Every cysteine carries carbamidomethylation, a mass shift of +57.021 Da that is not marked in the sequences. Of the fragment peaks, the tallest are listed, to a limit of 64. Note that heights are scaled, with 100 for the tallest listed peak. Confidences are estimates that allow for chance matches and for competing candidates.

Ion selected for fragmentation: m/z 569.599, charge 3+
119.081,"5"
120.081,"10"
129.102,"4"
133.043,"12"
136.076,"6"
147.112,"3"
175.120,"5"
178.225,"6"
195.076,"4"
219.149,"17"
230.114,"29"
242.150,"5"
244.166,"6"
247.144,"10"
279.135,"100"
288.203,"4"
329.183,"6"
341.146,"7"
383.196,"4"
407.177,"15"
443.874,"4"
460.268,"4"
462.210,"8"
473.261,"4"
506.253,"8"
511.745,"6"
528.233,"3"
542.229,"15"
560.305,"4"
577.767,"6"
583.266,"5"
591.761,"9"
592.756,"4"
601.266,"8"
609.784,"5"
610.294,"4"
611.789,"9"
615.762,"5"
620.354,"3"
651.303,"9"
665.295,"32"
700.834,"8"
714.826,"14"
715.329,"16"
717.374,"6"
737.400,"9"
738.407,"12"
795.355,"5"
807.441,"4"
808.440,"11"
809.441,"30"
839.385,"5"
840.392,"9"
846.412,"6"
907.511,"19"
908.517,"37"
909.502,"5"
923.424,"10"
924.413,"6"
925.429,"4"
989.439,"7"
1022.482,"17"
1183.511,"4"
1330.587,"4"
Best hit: VFCPGPHGHPDQVPY
Estimated confidence: very high, 99%
Modifications: only the fixed ones; Formula: C78H107N21O21S; Monoisotopic mass: 1705.7671 Da; Intensity explained: 41%; Cleavages seen: 7 of 14; Termini: one end was not made by the enzyme
Labelled peaks: imm(F) (120.081) | imm(C(cam)) (133.043) | imm(Y) (136.076) | a2 (219.149) | b2 (247.144) | y2 (279.135) | int. PDQ (341.146) | b3 (407.177) | y4 (506.253) | b11^2 (601.266) | b12^2 (665.295) | b13^2 (714.826) | b13^2 isotope (715.329) | b7 (795.355) | b9 (989.439) | b11-H2O (1183.511)

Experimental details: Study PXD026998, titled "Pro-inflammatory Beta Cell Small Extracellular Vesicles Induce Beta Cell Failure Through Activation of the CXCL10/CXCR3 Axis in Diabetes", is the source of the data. Biological source: Mus musculus. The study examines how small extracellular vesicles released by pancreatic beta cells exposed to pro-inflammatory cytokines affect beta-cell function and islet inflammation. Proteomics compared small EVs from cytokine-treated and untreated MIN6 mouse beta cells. Sample details: strain: MIN6; material: small extracellular vesicles from beta cells. enzyme=trypsin. MS2 spectra: HCD, acquired on Orbitrap Fusion Lumos.